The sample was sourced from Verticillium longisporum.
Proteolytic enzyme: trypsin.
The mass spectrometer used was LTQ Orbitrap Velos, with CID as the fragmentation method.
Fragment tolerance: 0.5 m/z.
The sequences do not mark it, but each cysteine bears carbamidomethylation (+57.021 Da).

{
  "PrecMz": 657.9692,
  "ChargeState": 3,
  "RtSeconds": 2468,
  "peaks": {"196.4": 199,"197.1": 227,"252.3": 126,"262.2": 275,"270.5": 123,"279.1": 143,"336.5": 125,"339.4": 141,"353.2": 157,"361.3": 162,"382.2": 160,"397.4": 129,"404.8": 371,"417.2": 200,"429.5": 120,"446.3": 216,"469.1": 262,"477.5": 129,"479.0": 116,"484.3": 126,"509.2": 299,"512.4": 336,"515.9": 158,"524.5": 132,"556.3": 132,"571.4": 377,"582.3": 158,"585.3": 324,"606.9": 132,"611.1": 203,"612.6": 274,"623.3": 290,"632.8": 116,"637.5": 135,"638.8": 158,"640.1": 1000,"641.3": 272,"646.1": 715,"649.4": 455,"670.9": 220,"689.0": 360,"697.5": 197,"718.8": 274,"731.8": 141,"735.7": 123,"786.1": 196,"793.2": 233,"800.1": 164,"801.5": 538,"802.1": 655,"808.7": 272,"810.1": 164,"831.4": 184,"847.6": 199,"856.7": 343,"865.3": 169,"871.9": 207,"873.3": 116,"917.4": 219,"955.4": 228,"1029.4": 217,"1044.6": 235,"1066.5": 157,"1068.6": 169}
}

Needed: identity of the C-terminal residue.
K = lysine.

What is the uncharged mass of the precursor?
1970.886 Da, found by subtracting 1.00728 from the m/z and multiplying the difference by 3.

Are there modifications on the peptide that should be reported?
Yes; oxidation on M9 and oxidation on M12.

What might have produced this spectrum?
* EIQFNQAWM[Oxidation]TQM[Oxidation]GIDK (confidence 99%)

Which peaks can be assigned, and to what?
801.5 = y13^2, 571.4 = y9^2, 404.8 = y7^2, 509.2 = b8^2, 262.2 = y2, 955.4 = y8, 670.9 = y11^2, 697.5 = b11^2, 831.4 = b7, 865.3 = y14^2, 353.2 = b3-H2O, 606.9 = y10^2